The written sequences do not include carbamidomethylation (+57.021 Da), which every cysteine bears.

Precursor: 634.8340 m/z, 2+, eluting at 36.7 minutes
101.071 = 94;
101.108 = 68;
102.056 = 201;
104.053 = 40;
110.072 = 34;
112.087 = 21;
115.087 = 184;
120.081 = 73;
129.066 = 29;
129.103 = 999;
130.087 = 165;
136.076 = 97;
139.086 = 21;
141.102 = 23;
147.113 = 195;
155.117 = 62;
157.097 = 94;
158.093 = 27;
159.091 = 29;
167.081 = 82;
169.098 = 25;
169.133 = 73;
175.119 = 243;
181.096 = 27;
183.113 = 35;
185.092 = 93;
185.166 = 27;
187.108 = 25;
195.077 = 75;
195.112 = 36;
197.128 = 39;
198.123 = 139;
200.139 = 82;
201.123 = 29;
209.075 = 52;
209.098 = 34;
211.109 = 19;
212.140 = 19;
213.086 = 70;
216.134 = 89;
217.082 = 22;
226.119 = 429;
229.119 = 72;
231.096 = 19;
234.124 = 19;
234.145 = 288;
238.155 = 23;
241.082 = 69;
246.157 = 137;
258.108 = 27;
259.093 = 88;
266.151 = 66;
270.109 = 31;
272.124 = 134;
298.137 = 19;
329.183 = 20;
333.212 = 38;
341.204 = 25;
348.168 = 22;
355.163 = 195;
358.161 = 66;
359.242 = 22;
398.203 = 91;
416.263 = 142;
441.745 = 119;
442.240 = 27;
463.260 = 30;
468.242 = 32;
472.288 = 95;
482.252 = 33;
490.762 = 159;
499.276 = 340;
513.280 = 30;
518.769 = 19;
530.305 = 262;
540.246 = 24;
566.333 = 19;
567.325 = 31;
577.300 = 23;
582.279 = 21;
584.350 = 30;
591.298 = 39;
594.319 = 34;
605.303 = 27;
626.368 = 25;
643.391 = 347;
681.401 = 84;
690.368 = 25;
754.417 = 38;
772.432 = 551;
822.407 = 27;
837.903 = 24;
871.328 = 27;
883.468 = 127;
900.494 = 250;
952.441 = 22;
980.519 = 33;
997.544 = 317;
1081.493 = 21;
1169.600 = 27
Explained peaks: y1 +R = 175.119, y2 +A = 246.157, y3 +I = 359.242, y4 +G = 416.263, y5 +N = 530.305, y6 +L = 643.391, y7 +E = 772.432, y8 +Q = 900.494, y9 +P = 997.544, y9++ = 499.276, y11 +GD = 1169.600, b2 +VG = 157.097, b3 +D = 272.124, y1-NH3 = 158.093, y5-NH3 = 513.280, y6-NH3 = 626.368, y7-H2O = 754.417, y8-NH3 = 883.468, y8-H2O++ = 441.745, y8-NH3++ = 442.240, y9-NH3 = 980.519, y9-NH3++ = 490.762, b2-H2O = 139.086, a2 = 129.103, int DP-CO = 185.092, int PQ-CO = 198.123, int DP = 213.086, int PQ = 226.119, int QE = 258.108, int GDP = 270.109, int PQE = 355.163, imm(Q) = 101.071, imm(E) = 102.056, imm(R-NH3) = 112.087
Match: VGDPQELNGIAR, 0.99
PTMs: none
Theoretical neutral mass: 1267.6521 Da
Precursor error: +1.1 ppm
Explained intensity: 63%
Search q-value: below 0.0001
Protein's organism: Felis catus
Observed mass: 1267.653 Da

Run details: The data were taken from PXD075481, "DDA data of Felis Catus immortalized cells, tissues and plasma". The biological source of the sample is Felis catus. Sample conditions: material: brain tissue; health: healthy. enzyme=trypsin. MS instrument: Q Exactive HF | fragmentation: HCD.